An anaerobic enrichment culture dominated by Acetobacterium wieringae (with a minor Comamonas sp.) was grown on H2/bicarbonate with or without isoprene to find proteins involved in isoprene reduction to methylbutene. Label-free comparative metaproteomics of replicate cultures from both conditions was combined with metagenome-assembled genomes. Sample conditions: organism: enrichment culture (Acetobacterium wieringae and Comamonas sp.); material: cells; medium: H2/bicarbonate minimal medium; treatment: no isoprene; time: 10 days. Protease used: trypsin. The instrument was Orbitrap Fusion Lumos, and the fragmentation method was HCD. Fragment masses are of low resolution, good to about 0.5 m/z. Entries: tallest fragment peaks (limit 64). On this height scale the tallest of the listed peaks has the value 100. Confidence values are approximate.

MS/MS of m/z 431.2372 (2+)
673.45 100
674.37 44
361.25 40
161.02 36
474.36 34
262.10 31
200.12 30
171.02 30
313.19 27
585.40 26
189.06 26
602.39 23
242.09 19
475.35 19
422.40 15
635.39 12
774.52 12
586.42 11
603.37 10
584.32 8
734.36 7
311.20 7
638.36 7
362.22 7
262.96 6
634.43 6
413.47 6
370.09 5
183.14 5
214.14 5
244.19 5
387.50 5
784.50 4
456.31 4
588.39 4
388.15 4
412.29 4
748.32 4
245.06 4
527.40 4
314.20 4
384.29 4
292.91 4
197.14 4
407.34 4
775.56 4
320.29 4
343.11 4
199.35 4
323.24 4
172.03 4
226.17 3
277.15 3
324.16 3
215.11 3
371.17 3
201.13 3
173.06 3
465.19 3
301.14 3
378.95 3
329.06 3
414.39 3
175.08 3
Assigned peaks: 673.45 y6; 674.37 y6 iso1; 361.25 y3; 161.02 a2; 474.36 y4; 262.10 y2; 171.02 b2-18; 585.40 y5-17; 189.06 b2; 602.39 y5; 242.09 b3-18; 422.40 precursor-18(2+); 774.52 y7; 586.42 y5-17 iso1; 603.37 y5 iso1; 362.22 y3 iso1; 244.19 y2-18; 456.31 y4-18; 388.15 b4; 775.56 y7 iso1
Proposed sequence: STAQIVDK
ID confidence: 0.99
Modified residues: none
Precursor error: -0.6 ppm
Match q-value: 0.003
Observed mass: 860.460 Da